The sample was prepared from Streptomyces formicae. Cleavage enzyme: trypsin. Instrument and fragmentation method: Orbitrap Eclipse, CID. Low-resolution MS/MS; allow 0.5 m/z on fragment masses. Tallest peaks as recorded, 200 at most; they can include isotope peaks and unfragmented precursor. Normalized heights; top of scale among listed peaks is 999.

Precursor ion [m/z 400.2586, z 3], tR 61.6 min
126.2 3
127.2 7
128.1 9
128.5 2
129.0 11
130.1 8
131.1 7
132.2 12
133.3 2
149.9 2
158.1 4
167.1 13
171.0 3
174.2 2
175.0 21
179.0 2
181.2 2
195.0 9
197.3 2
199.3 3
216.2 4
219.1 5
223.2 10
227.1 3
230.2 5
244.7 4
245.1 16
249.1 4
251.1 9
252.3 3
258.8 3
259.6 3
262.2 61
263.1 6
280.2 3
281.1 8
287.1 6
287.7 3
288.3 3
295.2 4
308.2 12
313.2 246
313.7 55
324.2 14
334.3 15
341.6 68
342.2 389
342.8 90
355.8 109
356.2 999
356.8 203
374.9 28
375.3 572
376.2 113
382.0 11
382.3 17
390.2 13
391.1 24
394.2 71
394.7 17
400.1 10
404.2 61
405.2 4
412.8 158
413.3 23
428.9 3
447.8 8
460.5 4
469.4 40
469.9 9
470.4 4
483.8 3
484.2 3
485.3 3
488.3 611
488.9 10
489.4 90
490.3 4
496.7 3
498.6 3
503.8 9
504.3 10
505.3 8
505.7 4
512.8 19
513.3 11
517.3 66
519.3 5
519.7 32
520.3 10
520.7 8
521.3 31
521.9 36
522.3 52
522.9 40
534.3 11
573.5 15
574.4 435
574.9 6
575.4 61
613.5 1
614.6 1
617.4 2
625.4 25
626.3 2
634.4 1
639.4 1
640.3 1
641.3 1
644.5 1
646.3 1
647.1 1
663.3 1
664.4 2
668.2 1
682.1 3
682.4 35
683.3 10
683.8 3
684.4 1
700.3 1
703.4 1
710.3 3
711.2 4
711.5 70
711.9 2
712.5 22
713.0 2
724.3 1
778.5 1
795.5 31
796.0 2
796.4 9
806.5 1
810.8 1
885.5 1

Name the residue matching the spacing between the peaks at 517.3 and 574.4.
The difference is 57.1, which corresponds to glycine (G), residue mass 57.0.

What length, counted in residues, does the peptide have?
It has 8 residues.

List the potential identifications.
(tmtpro)-VLGHIISR 0.99

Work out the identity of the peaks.
y1+ +R: 175.0
y2+ +S: 262.2
y3+ +I: 375.3
y4+ +I: 488.3
y5+ +H: 625.4
y5++: 313.2
y6+ +G: 682.4
y6++: 342.2
y7+ +L: 795.5
b2+ +(tmtpro)-VL: 517.3
b3+ +G: 574.4
b4+ +H: 711.5
b4++: 356.2
b5++ +I: 412.8
b6++ +I: 469.4
y3+ isotope: 376.2
y5+ isotope: 626.3
y6+ isotope: 683.3

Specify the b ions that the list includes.
b2, b3, b4, b5 and b6.

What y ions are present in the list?
y1, y2, y3, y4, y5, y6 and y7.

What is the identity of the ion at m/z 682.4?
m/z 682.4 is assigned as y6+, that is, the last 6 residues (GHIISR), charge 1+.

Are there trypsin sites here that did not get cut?
None were missed.